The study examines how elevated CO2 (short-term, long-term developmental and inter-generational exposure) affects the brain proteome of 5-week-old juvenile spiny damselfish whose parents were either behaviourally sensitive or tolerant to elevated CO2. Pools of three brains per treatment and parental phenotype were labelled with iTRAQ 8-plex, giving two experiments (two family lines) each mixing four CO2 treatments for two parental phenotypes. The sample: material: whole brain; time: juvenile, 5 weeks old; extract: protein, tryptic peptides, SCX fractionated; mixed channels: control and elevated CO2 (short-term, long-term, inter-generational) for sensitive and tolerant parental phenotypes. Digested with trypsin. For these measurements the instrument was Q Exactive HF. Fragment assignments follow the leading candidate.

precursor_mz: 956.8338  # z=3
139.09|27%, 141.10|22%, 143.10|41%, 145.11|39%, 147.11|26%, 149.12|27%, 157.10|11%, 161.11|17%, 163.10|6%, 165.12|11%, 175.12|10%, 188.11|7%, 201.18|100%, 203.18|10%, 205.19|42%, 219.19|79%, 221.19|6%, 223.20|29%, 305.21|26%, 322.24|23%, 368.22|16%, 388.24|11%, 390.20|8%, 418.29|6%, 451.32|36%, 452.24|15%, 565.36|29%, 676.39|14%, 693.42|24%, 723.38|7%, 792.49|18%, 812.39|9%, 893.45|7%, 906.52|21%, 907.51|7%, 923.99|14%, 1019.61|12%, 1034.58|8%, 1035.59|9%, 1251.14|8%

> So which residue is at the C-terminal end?
K, that is, lysine.

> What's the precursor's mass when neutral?
2867.480 Da, from (m/z − 1.00728) × 3.

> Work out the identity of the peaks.
y1 at 451.32 | y2 at 565.36 | y3 at 693.42 | y4 at 792.49 | y5 at 906.52 | y6 at 1019.61 | b1 at 452.24 | b7^2+ at 723.38 | y3-17 at 676.39 | cleaved tag at 305.21

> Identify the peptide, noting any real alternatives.
  (+304.21)-M(+15.99)SMK(+304.21)EVDEQM(+15.99)LNVQNK(+304.21), 0.85
  (+304.21)-M(+15.99)SM(+15.99)K(+304.21)EVDEQMLNVQNK(+304.21), 0.10